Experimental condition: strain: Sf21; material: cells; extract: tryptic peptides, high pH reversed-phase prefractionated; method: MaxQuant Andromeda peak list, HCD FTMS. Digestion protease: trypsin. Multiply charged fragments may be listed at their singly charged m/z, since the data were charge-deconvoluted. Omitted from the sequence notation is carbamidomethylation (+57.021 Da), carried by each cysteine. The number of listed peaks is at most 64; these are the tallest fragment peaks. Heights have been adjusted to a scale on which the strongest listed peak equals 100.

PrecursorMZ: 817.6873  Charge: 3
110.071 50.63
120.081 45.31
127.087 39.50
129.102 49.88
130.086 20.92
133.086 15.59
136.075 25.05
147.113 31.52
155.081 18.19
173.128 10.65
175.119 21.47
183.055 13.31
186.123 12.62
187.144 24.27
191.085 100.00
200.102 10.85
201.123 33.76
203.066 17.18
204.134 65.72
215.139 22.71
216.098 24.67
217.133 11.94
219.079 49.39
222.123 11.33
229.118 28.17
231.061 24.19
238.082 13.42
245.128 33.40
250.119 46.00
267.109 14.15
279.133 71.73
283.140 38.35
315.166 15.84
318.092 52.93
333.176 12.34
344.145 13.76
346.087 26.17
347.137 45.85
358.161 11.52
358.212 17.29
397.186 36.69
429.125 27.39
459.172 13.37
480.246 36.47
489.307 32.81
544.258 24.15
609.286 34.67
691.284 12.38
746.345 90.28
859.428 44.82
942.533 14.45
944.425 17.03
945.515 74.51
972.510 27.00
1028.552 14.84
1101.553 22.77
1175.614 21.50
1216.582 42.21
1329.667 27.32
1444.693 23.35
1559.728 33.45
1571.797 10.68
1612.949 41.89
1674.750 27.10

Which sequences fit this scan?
{"M[Oxidation]AQSDDLDN[Deamidated]DIDELLHEFEGK": "confident, 98%"}

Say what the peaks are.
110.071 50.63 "imm(H)"
120.081 45.31 "imm(F)"
127.087 39.50 "?"
129.102 49.88 "y1-H2O"
130.086 20.92 "y1-NH3"
133.086 15.59 "?"
136.075 25.05 "?"
147.113 31.52 "y1"
155.081 18.19 "b2-CH4SO"
173.128 10.65 "?"
175.119 21.47 "?"
183.055 13.31 "?"
186.123 12.62 "y2-H2O"
187.144 24.27 "?"
191.085 100.00 "a2"
200.102 10.85 "int. AQ"
201.123 33.76 "int. DL-CO"
203.066 17.18 "int. SD"
204.134 65.72 "y2"
215.139 22.71 "?"
216.098 24.67 "int. QS"
217.133 11.94 "?"
219.079 49.39 "b2"
222.123 11.33 "?"
229.118 28.17 "int. DL"
231.061 24.19 "int. DD"
238.082 13.42 "?"
245.128 33.40 "?"
250.119 46.00 "?"
267.109 14.15 "int. HE"
279.133 71.73 "?"
283.140 38.35 "b3-CH4SO"
315.166 15.84 "y3-H2O"
318.092 52.93 "int. SDD"
333.176 12.34 "y3"
344.145 13.76 "int. DDL"
346.087 26.17 "int. DN[Deamidated]D"
347.137 45.85 "b3"
358.161 11.52 "int. IDE"
358.212 17.29 "?"
397.186 36.69 "?"
429.125 27.39 "?"
459.172 13.37 "int. DDLD"
480.246 36.47 "y4"
489.307 32.81 "?"
544.258 24.15 "?"
609.286 34.67 "y5"
691.284 12.38 "?"
746.345 90.28 "y6"
859.428 44.82 "y7"
942.533 14.45 "?"
944.425 17.03 "?"
945.515 74.51 "?"
972.510 27.00 "y8"
1028.552 14.84 "?"
1101.553 22.77 "y9"
1175.614 21.50 "?"
1216.582 42.21 "y10"
1329.667 27.32 "y11"
1444.693 23.35 "y12"
1559.728 33.45 "y13"
1571.797 10.68 "?"
1612.949 41.89 "?"
1674.750 27.10 "y14"

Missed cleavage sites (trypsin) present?
No.

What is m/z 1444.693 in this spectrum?
The signal at m/z 1444.693 corresponds to y12, namely the last 12 residues (DIDELLHEFEGK), charge 1+.